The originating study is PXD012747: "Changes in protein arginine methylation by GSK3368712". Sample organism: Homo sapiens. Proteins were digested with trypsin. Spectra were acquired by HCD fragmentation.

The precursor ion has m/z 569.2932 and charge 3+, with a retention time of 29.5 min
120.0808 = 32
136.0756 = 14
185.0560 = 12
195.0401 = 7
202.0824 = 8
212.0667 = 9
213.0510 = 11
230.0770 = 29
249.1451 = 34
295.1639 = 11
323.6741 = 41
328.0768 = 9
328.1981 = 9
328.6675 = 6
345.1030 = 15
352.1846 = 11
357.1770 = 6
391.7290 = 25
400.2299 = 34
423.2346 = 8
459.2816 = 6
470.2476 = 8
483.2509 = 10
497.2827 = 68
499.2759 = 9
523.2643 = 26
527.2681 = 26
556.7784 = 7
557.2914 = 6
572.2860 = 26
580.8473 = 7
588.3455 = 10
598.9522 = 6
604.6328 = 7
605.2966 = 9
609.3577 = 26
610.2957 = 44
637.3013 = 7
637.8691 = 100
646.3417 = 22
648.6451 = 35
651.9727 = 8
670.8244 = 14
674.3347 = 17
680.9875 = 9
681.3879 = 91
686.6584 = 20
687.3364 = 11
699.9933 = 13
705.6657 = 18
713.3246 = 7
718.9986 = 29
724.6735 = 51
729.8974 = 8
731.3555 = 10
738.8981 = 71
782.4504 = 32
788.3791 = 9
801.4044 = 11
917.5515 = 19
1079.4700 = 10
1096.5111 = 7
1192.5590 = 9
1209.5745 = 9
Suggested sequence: DNDSGGSRPPLLPPGGR(+14.02)
Conf.: 99%
PTMs: methylation on R17
Molecular formula: C71H116N24O25
Calculated mass: 1704.8543 Da
Precursor mass error: +2.0 ppm
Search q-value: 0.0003
From protein: WAS/WASL-interacting protein family member 1 (WIPF1, O43516)
Protein positions: 118-134
Species: Homo sapiens
Order not fixed by the main ion series: D1-N2, S7-R8, P9-L12, P14-R17
Peak labels: a2 at 202.0824, b2-H2O at 212.0667, b2-NH3 at 213.0510, b2 at 230.0770, y5^2+ at 249.1451, b3-NH3 at 328.0768, b3 at 345.1030, y4 at 400.2299, y9^2+ at 459.2816, y5 at 497.2827, y11^2+ at 580.8473, b12^2+ at 605.2966, y12^2+ at 609.3577, y13^2+ at 637.8691, y14^2+ at 681.3879, y15-H2O^2+ at 729.8974, y15^2+ at 738.8981, y9 at 917.5515, b11-NH3 at 1079.4700, b12-NH3 at 1192.5590, b12 at 1209.5745